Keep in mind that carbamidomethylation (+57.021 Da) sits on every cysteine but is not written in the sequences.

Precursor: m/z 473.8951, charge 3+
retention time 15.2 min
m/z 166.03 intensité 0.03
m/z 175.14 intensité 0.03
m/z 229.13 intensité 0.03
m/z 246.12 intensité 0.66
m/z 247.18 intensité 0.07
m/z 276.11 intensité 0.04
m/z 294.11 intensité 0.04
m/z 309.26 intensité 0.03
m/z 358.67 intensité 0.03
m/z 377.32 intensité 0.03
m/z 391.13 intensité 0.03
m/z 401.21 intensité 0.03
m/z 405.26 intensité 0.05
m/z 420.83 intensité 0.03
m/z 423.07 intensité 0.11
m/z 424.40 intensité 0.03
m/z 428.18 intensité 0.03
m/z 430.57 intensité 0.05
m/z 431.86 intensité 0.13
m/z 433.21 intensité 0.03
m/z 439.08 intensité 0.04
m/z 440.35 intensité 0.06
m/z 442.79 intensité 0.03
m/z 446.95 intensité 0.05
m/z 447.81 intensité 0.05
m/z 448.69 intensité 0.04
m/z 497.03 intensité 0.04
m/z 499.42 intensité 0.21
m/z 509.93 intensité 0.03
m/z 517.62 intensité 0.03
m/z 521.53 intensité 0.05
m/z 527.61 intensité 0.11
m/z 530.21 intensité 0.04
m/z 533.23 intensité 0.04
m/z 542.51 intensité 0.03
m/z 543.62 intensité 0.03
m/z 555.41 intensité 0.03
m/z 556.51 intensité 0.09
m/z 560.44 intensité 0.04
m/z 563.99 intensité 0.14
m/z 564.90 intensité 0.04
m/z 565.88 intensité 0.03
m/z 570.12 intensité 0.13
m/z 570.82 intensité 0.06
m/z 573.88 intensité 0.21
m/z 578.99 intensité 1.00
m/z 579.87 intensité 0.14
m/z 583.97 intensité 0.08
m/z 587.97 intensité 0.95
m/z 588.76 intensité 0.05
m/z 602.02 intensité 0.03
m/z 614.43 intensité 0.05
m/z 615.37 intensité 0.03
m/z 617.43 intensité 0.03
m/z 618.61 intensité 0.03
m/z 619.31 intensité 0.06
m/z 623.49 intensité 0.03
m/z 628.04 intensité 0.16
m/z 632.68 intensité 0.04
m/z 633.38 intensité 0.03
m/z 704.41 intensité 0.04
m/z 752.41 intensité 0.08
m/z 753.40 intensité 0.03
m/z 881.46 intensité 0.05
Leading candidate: (fo)-HQEHRTEIDAR - 90%
Mods: formylation on the N-terminus | Formula: C57H90N22O21 | Calculated monoisotopic mass: 1418.6651 Da | Precursor error: -1.1 ppm | Precursor neutral mass: 1418.663 Da
Assignments: [(166.03, "b1"), (175.14, "y1"), (246.12, "y2"), (294.11, "b2"), (423.07, "b3"), (499.42, "y8 2+"), (563.99, "y9 2+"), (578.99, "b9-H2O 2+"), (587.97, "b9 2+"), (628.04, "y10 2+"), (704.41, "y6")]

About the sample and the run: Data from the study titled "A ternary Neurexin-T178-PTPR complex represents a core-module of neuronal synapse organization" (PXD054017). The study's record names Mus musculus and Rattus norvegicus. Multi-epitope affinity purifications with many antibodies against synaptic proteins, using solubilized mouse brain membranes, were analysed by label-free MS to map trans-synaptic protein networks; IgG and target-knockout APs serve as negative controls. Knockdown of the tetraspanin T178B in cultured neurons tested its role in the Neurexin-T178-PTPR core module. Sample conditions: material: brain membrane fraction; treatment: affinity purification with anti-RTN4R; method: Orbitrap Elite, CID top10. The proteins underwent trypsin digestion. Fragment masses are of low resolution, good to about 0.5 m/z.